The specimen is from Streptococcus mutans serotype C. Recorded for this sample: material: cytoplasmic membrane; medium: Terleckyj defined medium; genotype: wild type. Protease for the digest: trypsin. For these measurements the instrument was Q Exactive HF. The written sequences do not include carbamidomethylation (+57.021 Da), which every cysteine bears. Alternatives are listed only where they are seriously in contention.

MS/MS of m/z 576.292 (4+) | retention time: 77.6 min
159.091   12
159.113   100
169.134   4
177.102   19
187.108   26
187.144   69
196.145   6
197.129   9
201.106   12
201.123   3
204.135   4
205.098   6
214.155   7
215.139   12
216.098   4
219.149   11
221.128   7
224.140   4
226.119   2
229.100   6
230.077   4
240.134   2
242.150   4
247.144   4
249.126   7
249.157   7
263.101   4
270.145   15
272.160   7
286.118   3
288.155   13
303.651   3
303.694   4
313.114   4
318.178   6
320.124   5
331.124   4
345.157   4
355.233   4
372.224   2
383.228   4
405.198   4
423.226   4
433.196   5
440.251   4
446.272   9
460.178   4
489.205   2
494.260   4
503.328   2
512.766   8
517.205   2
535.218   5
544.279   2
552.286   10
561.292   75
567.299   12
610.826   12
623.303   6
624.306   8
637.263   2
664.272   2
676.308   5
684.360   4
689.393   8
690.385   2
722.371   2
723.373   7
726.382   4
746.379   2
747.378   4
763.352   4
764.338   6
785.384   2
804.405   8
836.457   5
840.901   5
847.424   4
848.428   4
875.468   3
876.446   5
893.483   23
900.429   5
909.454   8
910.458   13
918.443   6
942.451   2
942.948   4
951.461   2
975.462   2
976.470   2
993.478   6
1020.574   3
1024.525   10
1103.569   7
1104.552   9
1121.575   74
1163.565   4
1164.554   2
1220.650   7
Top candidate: SVTIGFDNTFVPMGFKDKNGK
Est. probability: 98%
Modifications: none
Share of listed intensity explained: 65%
Cleavages seen: 13 of 20
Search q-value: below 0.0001
Protein match: Amino acid ABC transporter substrate-binding protein (IGS65_002410, A0AAX1K3R8)
Organism: Streptococcus mutans
Observed mass: 2301.139 Da
Order taken from the database: S1-V2, G5-T9, K16-D17, G20-K21
Ion assignments: 204.135: y2; 318.178: y3; 446.272: y4; 689.393: y6; 836.457: y7; 893.483: y8; 1024.525: y9; 512.766: y9²⁺; 1121.575: y10; 1220.650: y11; 610.826: y11²⁺; 684.360: y12²⁺; 951.461: y17²⁺; 187.108: b2; 288.155: b3; 875.468: y8-H2O; 1103.569: y10-H2O; 1104.552: y10-NH3; 552.286: y10-H2O²⁺; 840.901: y15-NH3²⁺; 942.451: y17-H2O²⁺; 942.948: y17-NH3²⁺; 270.145: b3-H2O; 383.228: b4-H2O; 440.251: b5-H2O; 1163.565: b11-H2O; 1164.554: b11-NH3; 159.113: a2; 169.134: internal VP-CO; 177.102: internal GF-CO; 187.144: internal TI-CO; 197.129: internal VP; 201.106: internal PM-CO; 201.123: internal VT; 205.098: internal GF; 215.139: internal TI; 216.098: internal NT; 219.149: internal FV-CO; 229.100: internal PM; 230.077: internal DN; 247.144: internal FV; 263.101: internal FD; 272.160: internal TIG; 313.114: internal DNT-H2O; 320.124: internal GFD; 331.124: internal DNT; 372.224: internal KDK; 676.308: internal PMGFKD
Likely interfering peptide: QLWVEAFEK (2+), giving 242.150: b2; 423.226: y3; 494.260: y4; 623.303: y5; 722.371: y6